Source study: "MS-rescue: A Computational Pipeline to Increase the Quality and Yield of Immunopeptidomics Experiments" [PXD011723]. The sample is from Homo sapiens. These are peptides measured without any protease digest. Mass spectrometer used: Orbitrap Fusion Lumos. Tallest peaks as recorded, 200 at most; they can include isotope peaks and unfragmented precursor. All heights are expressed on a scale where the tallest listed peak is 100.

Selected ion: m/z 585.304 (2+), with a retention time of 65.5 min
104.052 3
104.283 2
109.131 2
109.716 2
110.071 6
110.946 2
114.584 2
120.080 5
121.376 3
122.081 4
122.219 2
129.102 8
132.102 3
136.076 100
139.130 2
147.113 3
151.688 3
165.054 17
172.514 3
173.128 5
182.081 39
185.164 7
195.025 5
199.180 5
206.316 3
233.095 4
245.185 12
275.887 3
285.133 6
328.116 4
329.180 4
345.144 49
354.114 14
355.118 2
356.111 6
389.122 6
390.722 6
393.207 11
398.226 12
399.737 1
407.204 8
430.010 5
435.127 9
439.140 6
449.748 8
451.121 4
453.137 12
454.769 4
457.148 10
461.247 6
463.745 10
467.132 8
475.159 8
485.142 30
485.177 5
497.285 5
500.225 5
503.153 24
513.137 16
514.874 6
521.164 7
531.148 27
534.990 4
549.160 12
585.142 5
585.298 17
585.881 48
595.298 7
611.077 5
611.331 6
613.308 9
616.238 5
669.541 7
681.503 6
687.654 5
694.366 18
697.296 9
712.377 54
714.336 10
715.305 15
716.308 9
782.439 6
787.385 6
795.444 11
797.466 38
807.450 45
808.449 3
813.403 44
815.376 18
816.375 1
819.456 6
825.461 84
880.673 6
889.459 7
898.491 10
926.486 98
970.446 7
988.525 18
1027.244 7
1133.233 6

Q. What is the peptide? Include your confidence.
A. VLFHNTIYY
Certainty: firm, 99%

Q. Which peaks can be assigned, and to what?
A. y(1) = 182.081; y(2) = 345.144; b(4) = 497.285; b(5) = 611.331; b(6) = 712.377; b(7) = 825.461; b(8) = 988.525; b(6)-H2O = 694.366; b(7)-H2O = 807.450; a(2) = 185.164; a(7) = 797.466; p^2 = 585.298; internal NTI = 329.180; internal FHNT = 500.225; imm H = 110.071; imm F = 120.080; imm Y = 136.076; b(7)-H2O isotope = 808.449

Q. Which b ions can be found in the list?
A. b4, b5, b6, b7 and b8.

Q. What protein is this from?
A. Iron-sulfur clusters transporter ABCB7, mitochondrial (ABCB7, O75027), residues 556 to 564.